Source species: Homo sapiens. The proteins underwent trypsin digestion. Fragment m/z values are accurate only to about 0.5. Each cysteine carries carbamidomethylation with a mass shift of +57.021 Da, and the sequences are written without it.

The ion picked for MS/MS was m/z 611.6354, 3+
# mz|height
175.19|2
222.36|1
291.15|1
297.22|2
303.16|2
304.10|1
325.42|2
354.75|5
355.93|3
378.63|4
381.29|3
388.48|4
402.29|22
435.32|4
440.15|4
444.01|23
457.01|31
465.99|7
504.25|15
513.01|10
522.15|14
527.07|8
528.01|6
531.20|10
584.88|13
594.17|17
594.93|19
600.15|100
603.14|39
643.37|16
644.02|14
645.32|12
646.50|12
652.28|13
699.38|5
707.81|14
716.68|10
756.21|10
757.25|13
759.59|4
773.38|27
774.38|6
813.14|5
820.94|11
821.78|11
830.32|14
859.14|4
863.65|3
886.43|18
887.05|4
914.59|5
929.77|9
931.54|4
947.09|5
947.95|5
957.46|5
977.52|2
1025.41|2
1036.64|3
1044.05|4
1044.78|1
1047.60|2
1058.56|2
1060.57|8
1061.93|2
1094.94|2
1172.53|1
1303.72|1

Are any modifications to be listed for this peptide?
Yes, this peptide has oxidation on M4.

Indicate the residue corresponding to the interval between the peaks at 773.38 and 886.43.
Gap 113.05: leucine or isoleucine (L/I), residue mass 113.08.

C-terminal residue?
R, that is, arginine.

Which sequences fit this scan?
- QKQM[Oxidation]ENTALQNEVQR | 0.99

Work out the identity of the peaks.
175.19 y1, 303.16 y2, 402.29 y3, 444.01 y7^2+, 504.25 a4, 531.20 y4, 594.93 b10^2+, 645.32 y5, 652.28 b11^2+, 707.81 b12-17^2+ or b12-18^2+, 773.38 y6, 774.38 y6 iso1, 820.94 b14-18^2+, 830.32 b14^2+, 886.43 y7, 957.46 y8, 1058.56 y9, 1060.57 b9, 1172.53 y10

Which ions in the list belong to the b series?
b9, b10, b11 and b14.

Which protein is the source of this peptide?
Thyroid receptor-interacting protein 11 (TRIP11, Q15643), residues 1555 to 1569.

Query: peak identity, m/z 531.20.
m/z 531.20 is due to y4, that is, the last 4 residues (EVQR), charge 1+.